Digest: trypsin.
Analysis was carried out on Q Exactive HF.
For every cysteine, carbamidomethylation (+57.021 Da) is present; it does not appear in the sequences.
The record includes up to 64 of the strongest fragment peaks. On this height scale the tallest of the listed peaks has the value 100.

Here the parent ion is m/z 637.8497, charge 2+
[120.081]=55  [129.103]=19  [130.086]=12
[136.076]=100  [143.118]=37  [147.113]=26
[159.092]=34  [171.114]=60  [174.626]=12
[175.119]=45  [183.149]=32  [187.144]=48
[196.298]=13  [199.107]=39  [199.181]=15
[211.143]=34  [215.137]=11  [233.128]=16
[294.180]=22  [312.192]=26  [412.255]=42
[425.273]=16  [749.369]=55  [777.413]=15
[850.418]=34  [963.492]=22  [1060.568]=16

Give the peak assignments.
{"136.076": "immonium Y", "159.092": "immonium W", "171.114": "a2", "175.119": "y1", "183.149": "int(PL-CO)", "187.144": "int(LT-CO)", "199.107": "b2", "211.143": "int(PL)", "215.137": "int(LT)", "294.180": "b3-H2O", "312.192": "b3", "425.273": "b4", "749.369": "y5", "850.418": "y6", "963.492": "y7"}

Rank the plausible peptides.
TPLLTPYWQR
Assignment confidence: high, 98%

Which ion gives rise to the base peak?
m/z 136.076 is immonium Y: the immonium ion of tyrosine.

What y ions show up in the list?
y1, y5, y6 and y7.